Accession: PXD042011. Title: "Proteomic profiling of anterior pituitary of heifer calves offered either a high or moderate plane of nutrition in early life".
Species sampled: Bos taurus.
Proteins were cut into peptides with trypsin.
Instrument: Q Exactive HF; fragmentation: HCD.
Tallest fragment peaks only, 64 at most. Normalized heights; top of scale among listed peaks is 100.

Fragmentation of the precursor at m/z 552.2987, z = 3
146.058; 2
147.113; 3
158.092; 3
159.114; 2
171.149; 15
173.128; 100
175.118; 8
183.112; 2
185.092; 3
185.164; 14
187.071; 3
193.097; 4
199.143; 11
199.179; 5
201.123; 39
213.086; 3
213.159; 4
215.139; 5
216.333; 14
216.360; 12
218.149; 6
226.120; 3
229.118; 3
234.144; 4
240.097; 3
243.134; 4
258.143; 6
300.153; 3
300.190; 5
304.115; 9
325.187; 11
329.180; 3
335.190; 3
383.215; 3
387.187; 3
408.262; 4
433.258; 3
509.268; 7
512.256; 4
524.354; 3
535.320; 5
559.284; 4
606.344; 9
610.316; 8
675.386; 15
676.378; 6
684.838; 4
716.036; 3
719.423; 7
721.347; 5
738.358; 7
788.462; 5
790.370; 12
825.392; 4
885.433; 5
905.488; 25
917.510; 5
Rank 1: LYRLELEQTYQAK
Estimated confidence: 99%
Modifications: none
Elemental formula: C75H119N19O23
Share of listed intensity explained: 21%
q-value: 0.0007
From protein: Lamin-B2 (LMNB2, F1MJI7)
Species: Bos taurus
Precursor neutral mass: 1653.874 Da
Peak labels: 147.113 = y1 | 201.123 = y2-NH3 | 218.149 = y2 | 329.180 = y3-NH3 | 433.258 = b3 | 509.268 = y4 | 610.316 = y5 | 675.386 = b5 | 721.347 = y6-NH3 | 788.462 = b6 | 917.510 = b7